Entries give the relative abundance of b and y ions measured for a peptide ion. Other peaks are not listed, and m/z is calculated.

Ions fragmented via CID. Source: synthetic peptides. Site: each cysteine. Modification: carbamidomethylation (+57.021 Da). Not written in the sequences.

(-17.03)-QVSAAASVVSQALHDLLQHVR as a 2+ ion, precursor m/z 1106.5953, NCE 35
369.177/290 b4;
411.246/140 y3;
440.214/600 b5;
511.251/440 b6;
539.305/240 y4;
598.283/130 b7;
601.344/20 y10++;
652.389/280 y5;
665.373/20 y11++;
666.849/110 b14++;
697.352/110 b8;
708.889/140 y12++;
724.362/20 b15++;
758.423/90 y13++;
765.473/760 y6;
780.904/60 b16++;
796.420/170 b9;
807.957/190 y14++;
837.446/30 b17++;
851.473/340 y15++;
880.500/770 y7;
883.452/80 b10;
886.992/140 y16++;
901.476/40 b18++;
922.510/170 y17++;
958.029/50 y18++;
970.005/50 b19++;
1001.545/190 y19++;
1011.511/80 b11;
1017.559/1000 y8;
1019.539/210 b20++;
1051.079/170 y20++;
1082.548/450 b12;
1130.643/520 y9;
1195.632/30 b13;
1201.680/600 y10;
1329.739/220 y11;
1332.691/250 b14;
1416.771/940 y12;
1447.718/520 b15;
1515.839/530 y13;
1560.802/200 b16;
1614.907/160 y14;
1673.886/190 b17;
1701.939/140 y15;
1772.977/60 y16;
1801.944/130 b18;
1844.014/20 y17;
1939.003/70 b19

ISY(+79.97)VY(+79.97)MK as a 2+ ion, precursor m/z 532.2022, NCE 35
201.123/190 b2;
278.153/40 y2;
310.629/20 y4++;
432.144/80 y5++;
444.153/120 b3;
475.660/580 y6++;
521.183/150 y3;
543.221/170 b4;
620.251/280 y4;
786.251/80 b5;
863.281/1000 y5;
917.292/90 b6;
950.313/880 y6

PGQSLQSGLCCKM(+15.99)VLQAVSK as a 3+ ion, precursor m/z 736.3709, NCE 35
234.145/98 y2;
283.140/235 b3;
333.213/39 y3;
370.172/98 b4;
372.734/39 y7++;
404.250/118 y4;
446.252/39 y8++;
483.256/157 b5;
510.300/59 y9++;
532.309/98 y5;
590.315/235 y10++;
611.315/177 b6;
645.393/216 y6;
658.808/98 b12++;
670.330/294 y11++;
698.347/196 b7;
726.872/686 y12++;
744.461/118 y7;
755.368/137 b8;
781.860/78 b14++;
798.899/706 y14++;
838.402/78 b15++;
862.928/471 y15++;
868.452/177 b9;
891.497/196 y8;
902.431/98 b16++;
919.470/529 y16++;
937.950/177 b17++;
962.986/1000 y17++;
987.484/216 b18++;
1019.592/98 y9;
1027.016/196 y18++;
1028.483/118 b10;
1031.000/59 b19++;
1055.526/608 y19++;
1179.622/59 y10;
1188.514/59 b11;
1316.609/59 b12

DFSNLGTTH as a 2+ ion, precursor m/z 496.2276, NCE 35
156.077/150 y1;
257.124/40 y2;
263.103/400 b2;
321.664/20 y6++;
350.135/110 b3;
358.172/170 y3;
365.180/40 y7++;
415.194/800 y4;
438.714/60 y8++;
464.178/90 b4;
528.278/180 y5;
577.262/470 b5;
634.283/110 b6;
642.321/190 y6;
729.353/1000 y7;
735.331/30 b7;
836.378/100 b8

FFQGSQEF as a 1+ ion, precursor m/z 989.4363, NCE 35
295.144/10 b2;
423.203/100 b3;
480.224/50 b4;
510.219/30 y4;
567.256/190 b5;
695.315/1000 b6;
824.357/920 b7;
842.368/30 y7

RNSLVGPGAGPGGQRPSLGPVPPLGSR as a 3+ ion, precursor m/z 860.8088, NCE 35
262.151/20 y2;
313.685/50 y6++;
314.182/20 b6++;
319.172/10 y3;
358.183/10 b3;
391.219/20 b8++;
426.738/30 b9++;
432.257/10 y4;
455.249/20 b10++;
471.267/80 b4;
529.309/50 y5;
540.314/10 y11++;
560.797/10 b13++;
570.336/140 b5;
588.840/20 y12++;
624.826/10 b14++;
626.362/310 y6;
627.357/150 b6;
666.891/40 y13++;
702.876/410 b15++;
724.410/30 b7;
725.430/30 y7;
730.920/30 y14++;
751.403/20 b16++;
759.431/50 y15++;
781.432/80 b8;
787.942/30 y16++;
794.919/130 b17++;
822.483/190 y8;
836.468/160 y17++;
851.461/280 b18++;
852.469/160 b9;
864.979/20 y18++;
879.505/280 y9;
900.497/50 y19++;
909.490/140 b10;
928.498/50 b20++;
929.008/80 y20++;
978.032/1000 b21++;
992.589/180 y10;
1006.543/420 b11;
1026.558/50 b22++;
1055.579/190 y23++;
1063.564/40 b12;
1075.085/40 b23++;
1079.621/50 y11;
1112.121/160 y24++;
1120.586/80 b13;
1131.627/120 b24++;
1155.637/300 y25++;
1160.138/100 b25++;
1176.674/630 y12;
1203.654/270 b26++;
1212.659/690 y26++;
1248.644/70 b14

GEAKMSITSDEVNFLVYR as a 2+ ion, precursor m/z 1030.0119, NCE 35
338.182/60 y2;
386.203/40 b4;
437.251/60 y3;
517.244/130 b5;
550.335/100 y4;
604.276/70 b6;
624.792/10 b12++;
681.814/20 b13++;
697.403/90 y5;
717.360/230 b7;
771.894/10 y13++;
811.446/210 y6;
818.408/120 b8;
837.414/20 y14++;
901.461/220 y15++;
905.440/70 b9;
910.515/190 y7;
936.980/680 y16++;
942.956/10 b17++;
1001.501/10 y17++;
1020.467/330 b10;
1039.557/260 y8;
1149.509/70 b11;
1154.584/200 y9;
1241.616/430 y10;
1248.578/120 b12;
1342.664/1000 y11;
1362.621/60 b13;
1455.748/240 y12;
1509.689/70 b14;
1542.780/550 y13;
1622.773/80 b15;
1673.820/260 y14;
1721.841/80 b16;
1884.905/40 b17

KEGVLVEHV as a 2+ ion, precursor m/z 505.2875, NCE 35
255.145/150 y2;
258.145/60 b2;
315.166/10 b3;
384.188/120 y3;
414.235/60 b4;
446.748/1000 b8++;
483.256/140 y4;
527.319/50 b5;
596.340/220 y5;
626.387/130 b6;
695.409/20 y6;
752.430/350 y7;
755.430/280 b7;
881.473/430 y8;
892.489/70 b8

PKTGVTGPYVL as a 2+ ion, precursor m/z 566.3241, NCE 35
226.155/286 b2;
231.170/143 y2;
327.203/48 b3;
384.224/48 b4;
451.243/286 b9++;
483.293/786 b5;
491.286/929 y4;
500.777/1000 b10++;
517.798/357 y10++;
548.308/476 y5;
584.340/476 b6;
641.362/167 b7;
649.356/286 y6;
738.414/48 b8;
748.424/48 y7;
805.445/24 y8;
901.478/810 b9;
906.493/405 y9;
1000.546/286 b10;
1034.588/71 y10

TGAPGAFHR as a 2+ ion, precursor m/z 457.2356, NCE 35
159.076/50 b2;
175.119/20 y1;
230.114/60 b3;
312.178/20 y2;
342.682/1000 y6++;
378.201/160 y7++;
406.712/30 y8++;
530.283/20 y4;
587.305/50 y5;
684.358/290 y6;
739.352/20 b8

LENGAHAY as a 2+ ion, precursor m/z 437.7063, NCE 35
182.081/50 y1;
243.134/450 b2;
253.118/30 y2;
311.651/40 b6++;
316.643/20 y6++;
347.169/40 b7++;
357.177/60 b3;
390.177/40 y3;
414.198/60 b4;
461.214/20 y4;
485.235/10 b5;
518.236/130 y5;
622.294/50 b6;
632.279/1000 y6;
693.331/40 b7;
761.321/70 y7

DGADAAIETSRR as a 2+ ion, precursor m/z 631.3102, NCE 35
359.120/10 b4;
381.217/10 y6++;
416.735/10 y7++;
430.157/20 b5;
452.254/490 y8++;
501.194/70 b6;
509.767/200 y9++;
519.300/60 y4;
544.254/20 b11++;
545.286/30 y10++;
573.797/1000 y11++;
614.278/110 b7;
648.342/10 y5;
743.321/10 b8;
761.426/20 y6;
832.464/10 y7;
844.368/10 b9;
1087.501/50 b11

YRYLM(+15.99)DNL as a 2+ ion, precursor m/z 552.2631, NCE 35
246.145/83 y2;
298.663/42 b4++;
320.172/375 b2;
361.172/167 y3;
429.694/83 b6++;
486.716/1000 b7++;
508.207/250 y4;
596.319/375 b4;
743.354/625 b5;
784.355/375 y6;
858.381/250 b6;
972.424/292 b7

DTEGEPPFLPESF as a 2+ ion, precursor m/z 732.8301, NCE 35
253.118/10 y2;
346.124/20 b3;
403.146/10 b4;
479.214/90 y4;
532.189/450 b5;
592.298/260 y5;
629.241/30 b6;
836.419/20 y7;
873.362/320 b8;
933.472/1000 y8;
986.447/100 b9;
1119.536/10 y10;
1212.542/20 b11;
1299.574/10 b12